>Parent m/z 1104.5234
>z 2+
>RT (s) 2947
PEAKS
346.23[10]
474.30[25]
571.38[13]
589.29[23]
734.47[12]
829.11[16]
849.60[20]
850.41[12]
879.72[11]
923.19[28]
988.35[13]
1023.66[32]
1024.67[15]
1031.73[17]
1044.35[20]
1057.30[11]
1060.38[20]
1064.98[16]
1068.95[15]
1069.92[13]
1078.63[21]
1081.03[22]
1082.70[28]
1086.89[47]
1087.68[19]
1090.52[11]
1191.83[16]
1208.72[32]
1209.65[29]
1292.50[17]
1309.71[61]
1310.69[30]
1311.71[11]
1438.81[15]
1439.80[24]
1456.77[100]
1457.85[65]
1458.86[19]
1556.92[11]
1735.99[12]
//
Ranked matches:
1. FSESTTVFTGQC(pam)FIDRNGK (fairly confident)
Modifications: propionamide on C12; Chemical formula: C96H146N26O32S; Error: +0.2 ppm; Share of listed intensity explained: 63%; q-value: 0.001; Protein match: Avidin (AVD, P02701); Position in protein: 96-114; Protein's organism: Gallus gallus; Measured neutral mass: 2207.032 Da
Fragment matches:
ion	m/z
y4	474.30
y5	589.29
y7	849.60
y8	1023.66
y10	1208.72
y11	1309.71
y12	1456.77
y14^2	829.11
y15^2	879.72
y16^2	923.19
b10	1057.30
y5-H2O	571.38
y12-H2O	1438.81
y12-NH3	1439.80
b3-H2O	346.23
b7-H2O	734.47
y7 isotope	850.41
y8 isotope	1024.67
y10 isotope	1209.65
y11 isotope	1310.69
y12 isotope	1457.85

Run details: The sample analysed here came from Canis lupus familiaris. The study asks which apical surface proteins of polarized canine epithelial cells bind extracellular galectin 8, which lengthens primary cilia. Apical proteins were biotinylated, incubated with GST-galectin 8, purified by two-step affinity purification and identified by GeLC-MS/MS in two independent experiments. The peptides result from digestion with trypsin. Which instrument and fragmentation? LTQ Orbitrap Elite and CID. MS2 resolution: low (0.5 m/z tolerance).